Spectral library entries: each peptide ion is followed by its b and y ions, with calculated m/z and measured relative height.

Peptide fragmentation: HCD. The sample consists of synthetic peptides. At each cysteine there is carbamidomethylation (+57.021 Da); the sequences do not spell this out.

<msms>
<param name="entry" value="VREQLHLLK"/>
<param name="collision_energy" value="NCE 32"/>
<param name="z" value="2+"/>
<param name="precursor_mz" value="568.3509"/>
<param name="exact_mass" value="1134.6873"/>
<moz>147.113 256.177 257.143 260.197 313.685 373.281 382.214 385.219 438.756 495.298 510.340 513.278 518.817 623.424 626.362 751.482 763.421 876.505 880.525 989.589</moz>
<int>14 1 1 21 1 9 100 1 55 15 3 3 1 1 18 1 27 17 1 6</int>
<annotation>"y1" "b2" "b4^2+" "y2" "b5^2+" "y3" "b6^2+" "b3" "b7^2+" "b8^2+" "y4" "b4" "y8^2+" "y5" "b5" "y6" "b6" "b7" "y7" "b8"</annotation>
</msms>

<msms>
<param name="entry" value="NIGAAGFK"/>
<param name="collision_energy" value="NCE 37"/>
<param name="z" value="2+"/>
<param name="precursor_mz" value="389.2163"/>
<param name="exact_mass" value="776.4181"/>
<moz>147.113 294.181 351.203 422.240 493.277 550.298</moz>
<int>100 35 36 24 13 56</int>
<annotation>"y1" "y2" "y3" "y4" "y5" "y6"</annotation>
</msms>

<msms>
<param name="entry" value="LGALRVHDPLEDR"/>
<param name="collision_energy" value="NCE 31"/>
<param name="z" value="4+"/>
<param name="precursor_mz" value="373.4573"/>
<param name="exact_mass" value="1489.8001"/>
<moz>171.113 175.119 242.150 288.168 290.146 315.166 372.680 374.235 419.188 431.748 440.905 459.913 480.275 511.335 532.273 568.794 610.404 625.336 629.325 660.855 744.352 747.462 862.489</moz>
<int>9 47 3 3 34 38 1 8 77 34 2 7 8 3 39 2 3 6 100 1 7 2 7</int>
<annotation>"b2" "y1" "b3" "b8^3+" "y2" "y5^2+" "y6^2+" "b7^2+" "y3" "b8^2+" "y11^3+" "y12^3+" "b9^2+" "b5" "y4" "y9^2+" "b6" "y10^2+" "y5" "y11^2+" "y6" "b7" "b8"</annotation>
</msms>

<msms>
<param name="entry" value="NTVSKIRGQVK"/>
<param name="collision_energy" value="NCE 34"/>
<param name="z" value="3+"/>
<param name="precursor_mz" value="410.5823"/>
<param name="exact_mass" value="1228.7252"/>
<moz>147.113 216.098 216.134 246.181 294.185 315.166 350.727 414.774 428.754 431.261 458.290 507.825 558.348 587.362 700.446 828.541 915.573</moz>
<int>24 12 7 6 1 1 7 13 1 5 100 67 23 9 19 8 22</int>
<annotation>"y1" "b2" "y4^2+" "y2" "y5^2+" "b3" "y6^2+" "y7^2+" "b8^2+" "y4" "y8^2+" "y9^2+" "y10^2+" "y5" "y6" "y7" "y8"</annotation>
</msms>

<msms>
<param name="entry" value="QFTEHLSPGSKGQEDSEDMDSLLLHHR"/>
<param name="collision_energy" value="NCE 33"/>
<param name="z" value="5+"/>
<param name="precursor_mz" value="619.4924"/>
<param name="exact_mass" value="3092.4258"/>
<moz>175.119 225.122 276.134 281.664 312.178 322.145 338.206 377.182 394.748 438.264 449.237 495.778 561.298 562.321 618.811 635.315 643.283 675.405 683.333 718.668 726.849 751.018 756.367 780.029 784.362 788.489 848.883 875.521 941.423 990.548</moz>
<int>52 17 6 13 60 4 13 7 11 36 100 25 29 98 32 5 13 69 15 13 16 44 5 15 11 14 6 22 10 17</int>
<annotation>"y1" "y3^2+" "b2" "y4^2+" "y2" "b5^2+" "y5^2+" "b3" "y6^2+" "y7^2+" "y3" "y8^2+" "y9^2+" "y4" "y10^2+" "b12^2+" "b5" "y5" "y11^2+" "y19^3+" "y12^2+" "y20^3+" "b6" "y21^3+" "y13^2+" "y6" "y14^2+" "y7" "y16^2+" "y8"</annotation>
</msms>

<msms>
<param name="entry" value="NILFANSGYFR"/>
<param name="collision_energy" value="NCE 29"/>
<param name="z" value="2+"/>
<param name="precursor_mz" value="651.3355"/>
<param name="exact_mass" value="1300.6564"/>
<moz>175.119 228.134 322.187 341.218 372.177 481.230 485.251 488.287 537.772 542.272 629.304 743.347 814.384 961.453 1074.537</moz>
<int>9 72 3 37 2 6 2 3 2 8 12 24 60 100 85</int>
<annotation>"y1" "b2" "y2" "b3" "y6^2+" "y8^2+" "y3" "b4" "y9^2+" "y4" "y5" "y6" "y7" "y8" "y9"</annotation>
</msms>

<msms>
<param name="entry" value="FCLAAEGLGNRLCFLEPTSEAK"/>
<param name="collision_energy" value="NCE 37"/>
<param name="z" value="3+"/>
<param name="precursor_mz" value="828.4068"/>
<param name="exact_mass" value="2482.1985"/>
<moz>147.113 218.150 308.106 347.193 421.190 434.225 492.228 535.272 595.293 632.325 761.368 874.452 896.457 960.978 996.496 1021.520 1032.015 1088.557 1181.551 1189.578 1302.662 1621.800</moz>
<int>29 44 100 10 28 27 4 9 4 64 7 4 9 3 8 5 9 5 2 3 9 3</int>
<annotation>"y1" "y2" "b2" "y3" "b3" "y4" "b4" "y5" "b11^2+" "y6" "y7" "y8" "y16^2+" "y17^2+" "y18^2+" "y9" "y19^2+" "y20^2+" "y10" "b11" "b12" "y14"</annotation>
</msms>